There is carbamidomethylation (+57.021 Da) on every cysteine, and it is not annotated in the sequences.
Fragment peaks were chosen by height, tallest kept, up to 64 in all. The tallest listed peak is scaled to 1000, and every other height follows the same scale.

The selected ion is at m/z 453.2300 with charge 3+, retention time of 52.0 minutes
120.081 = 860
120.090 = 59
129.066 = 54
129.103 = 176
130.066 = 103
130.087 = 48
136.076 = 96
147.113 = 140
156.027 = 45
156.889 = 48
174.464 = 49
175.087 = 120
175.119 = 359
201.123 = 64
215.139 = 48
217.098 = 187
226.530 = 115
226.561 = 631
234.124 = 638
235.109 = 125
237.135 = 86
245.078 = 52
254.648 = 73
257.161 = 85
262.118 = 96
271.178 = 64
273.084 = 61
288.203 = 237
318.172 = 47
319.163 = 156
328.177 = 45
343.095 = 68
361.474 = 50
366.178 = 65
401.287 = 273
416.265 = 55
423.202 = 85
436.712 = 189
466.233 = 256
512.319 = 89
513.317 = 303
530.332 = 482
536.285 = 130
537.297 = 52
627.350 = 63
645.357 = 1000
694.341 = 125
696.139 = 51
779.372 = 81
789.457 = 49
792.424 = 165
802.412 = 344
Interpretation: VHEGLQDIFGDK
Confidence: 0.99
Modified residues: none
Calculated mass: 1356.6674 Da
Explained intensity: 25%
Bond coverage: 9 of 11
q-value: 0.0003
Source protein: Phosphotransferase (FOMPIDRAFT_1023050, S8EAM8)
Neutral mass: 1356.668 Da
Order taken from the database: V1-H2, G10-D11
Interpreted peaks: 147.113 y1, 319.163 y3, 466.233 y4, 694.341 y6, 237.135 b2, 366.178 b3, 423.202 b4, 536.285 b5, 779.372 b7, 129.103 y1-H2O, 130.087 y1-NH3, 120.081 F immonium
Likely also present: NFDEILR (2+, m/z 453.74): 175.119 y1, 262.118 b2, 288.203 y2, 401.287 y3, 530.332 y4, 645.357 y5, 792.424 y6

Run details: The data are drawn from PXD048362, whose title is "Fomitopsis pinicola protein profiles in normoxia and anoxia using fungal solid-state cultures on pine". The sample derives from Fomitopsis pinicola. The protease here was trypsin. The mass spectrometer used for acquisition was Orbitrap Exploris 480.